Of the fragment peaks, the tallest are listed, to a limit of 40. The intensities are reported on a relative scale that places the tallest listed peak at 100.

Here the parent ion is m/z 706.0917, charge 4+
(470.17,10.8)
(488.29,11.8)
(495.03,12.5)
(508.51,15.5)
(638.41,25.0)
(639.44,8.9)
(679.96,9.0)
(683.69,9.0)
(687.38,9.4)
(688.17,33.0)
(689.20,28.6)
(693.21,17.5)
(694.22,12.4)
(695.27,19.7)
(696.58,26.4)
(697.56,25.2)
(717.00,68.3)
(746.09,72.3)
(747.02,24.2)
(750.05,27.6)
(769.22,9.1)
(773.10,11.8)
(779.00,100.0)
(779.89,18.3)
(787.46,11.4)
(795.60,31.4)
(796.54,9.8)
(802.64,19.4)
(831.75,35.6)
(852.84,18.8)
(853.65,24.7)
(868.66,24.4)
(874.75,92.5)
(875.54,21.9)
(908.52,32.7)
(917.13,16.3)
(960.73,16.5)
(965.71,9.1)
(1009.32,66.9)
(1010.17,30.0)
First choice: VTESASVMPSQDVSGSEDTFPNKRPR
Est. probability: 99%
Modified residues: none
Molecular formula: C117H189N35O44S
Calculated mass: 2820.3348 Da
Precursor mass error: +1.0 ppm
Share of listed intensity explained: 54%
From protein: DNA-dependent metalloprotease SPRTN (SPRTN, Q9H040)
Position in protein: 385-410
Taxon: Homo sapiens
Order not shown by the fragments: V1-T2, S6-V7, S14-D18, T19-R26
Peak annotations: y21^3+ (779.00) | y24^3+ (874.75) | y13^2+ (746.09) | y19^3+ (717.00) | y18^2+ (1009.32) | y23^3+ (831.75) | y14^2+ (795.60) | y22^3+ (802.64) | y15^2+ (852.84) | y17^2+ (960.73) | y16^2+ (917.13) | y8^2+ (508.51) | b5 (488.29) | b5-H2O (470.17)

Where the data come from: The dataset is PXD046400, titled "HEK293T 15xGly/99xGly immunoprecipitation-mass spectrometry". The sample derives from Homo sapiens. Sample details: strain: HEK293T; material: cells; extract: anti-HA immunoprecipitate. enzyme=trypsin. Instrument: LTQ Orbitrap Elite (fragmentation by CID). Expect fragment mass errors of up to 0.5 m/z.